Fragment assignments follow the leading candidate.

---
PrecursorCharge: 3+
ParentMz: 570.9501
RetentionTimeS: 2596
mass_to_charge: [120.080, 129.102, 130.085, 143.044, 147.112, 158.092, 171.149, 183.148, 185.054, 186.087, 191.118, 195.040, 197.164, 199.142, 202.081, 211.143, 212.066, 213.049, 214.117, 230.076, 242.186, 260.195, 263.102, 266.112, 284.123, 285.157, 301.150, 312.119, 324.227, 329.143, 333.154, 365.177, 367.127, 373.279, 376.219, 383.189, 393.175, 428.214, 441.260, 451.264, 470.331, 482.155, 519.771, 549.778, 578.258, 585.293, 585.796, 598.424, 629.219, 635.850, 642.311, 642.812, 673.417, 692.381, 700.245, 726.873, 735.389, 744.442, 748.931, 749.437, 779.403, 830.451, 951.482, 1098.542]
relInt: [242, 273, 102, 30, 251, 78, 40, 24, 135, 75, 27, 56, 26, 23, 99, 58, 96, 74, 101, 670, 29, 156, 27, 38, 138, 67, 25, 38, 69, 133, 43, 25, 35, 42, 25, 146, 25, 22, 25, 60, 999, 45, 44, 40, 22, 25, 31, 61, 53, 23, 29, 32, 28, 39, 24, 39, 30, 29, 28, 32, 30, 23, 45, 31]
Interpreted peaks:
- 120.080: F immonium
- 129.102: y1-H2O
- 130.085: y1-NH3
- 147.112: y1
- 158.092: int. NA-CO
- 171.149: int. VV-CO
- 183.148: int. PL-CO
- 186.087: int. NA
- 199.142: int. VV
- 202.081: a2
- 211.143: int. PL
- 212.066: b2-H2O
- 213.049: b2-NH3
- 214.117: int. NV
- 230.076: b2
- 242.186: y2-H2O
- 260.195: y2
- 263.102: int. FD
- 301.150: a3
- 312.119: b3-NH3
- 324.227: int. PLL
- 329.143: b3
- 333.154: int. NAF
- 367.127: int. SC[Trioxidation]K
- 373.279: y3
- 428.214: b4
- 470.331: y4
- 482.155: int. DSC[Trioxidation]K
- 549.778: y9²⁺
- 585.293: y10²⁺
- 585.796: y10²⁺ M+1
- 598.424: y5
- 642.311: y11²⁺
- 642.812: y11²⁺ M+1
- 951.482: y8
- 1098.542: y9
Match: DNVVNAFDSC[Trioxidation]KPLLK
Confidence in the match: fairly high
Mass error: -0.6 ppm; Share of listed intensity explained: 77%; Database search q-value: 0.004; Protein's organism: Caenorhabditis elegans; Measured neutral mass: 1709.828 Da

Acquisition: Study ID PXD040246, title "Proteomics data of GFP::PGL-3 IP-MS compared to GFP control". Species: Caenorhabditis elegans. Embryo extracts incubated with GFP-Trap beads, washed, boiled in SDS buffer, SDS-PAGE and in-gel digestion; nanoLC (C18, 73-min gradient) on Orbitrap Exploris 480 with FAIMS Pro (CV -45/-65), DDA, label-free quantification. Recorded for this sample: material: embryos; treatment: heat stress (26 °C); extract: GFP-Trap immunoprecipitation. The proteins underwent trypsin digestion. Fragment spectra were generated by HCD and measured on Orbitrap Exploris 480.